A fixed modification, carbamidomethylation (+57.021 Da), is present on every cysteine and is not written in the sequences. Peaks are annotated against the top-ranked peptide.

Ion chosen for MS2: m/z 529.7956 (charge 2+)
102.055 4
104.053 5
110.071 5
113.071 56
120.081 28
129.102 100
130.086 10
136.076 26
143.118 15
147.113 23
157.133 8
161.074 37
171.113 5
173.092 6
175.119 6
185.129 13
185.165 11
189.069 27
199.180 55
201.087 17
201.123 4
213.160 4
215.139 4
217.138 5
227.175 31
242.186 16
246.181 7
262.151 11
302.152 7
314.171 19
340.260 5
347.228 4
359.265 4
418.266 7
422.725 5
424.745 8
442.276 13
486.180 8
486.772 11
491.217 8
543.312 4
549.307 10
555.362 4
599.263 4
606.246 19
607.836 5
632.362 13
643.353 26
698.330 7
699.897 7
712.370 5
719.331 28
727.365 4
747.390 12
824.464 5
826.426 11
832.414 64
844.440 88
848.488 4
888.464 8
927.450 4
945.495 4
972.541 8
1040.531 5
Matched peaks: y1 +R (175.119), y2 +S (262.151), y4 +ND (491.217), y5 +D (606.246), y6 +L (719.331), y7 +L (832.414), y8 +I (945.495), b2 +LI (227.175), b3 +L (340.260), a2 (199.180)
First choice: LILLDNDSR - 0.99
Modifications: none
Elemental formula: C45H79N13O16
Monoisotopic mass: 1057.5768 Da
Observed mass: 1057.577 Da
Order not fixed by the main ion series: N6-D7

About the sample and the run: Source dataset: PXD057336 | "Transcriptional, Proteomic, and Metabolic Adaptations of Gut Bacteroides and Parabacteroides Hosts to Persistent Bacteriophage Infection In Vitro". Cleaved with trypsin. Recorded with HCD fragmentation (instrument: Orbitrap Exploris 480).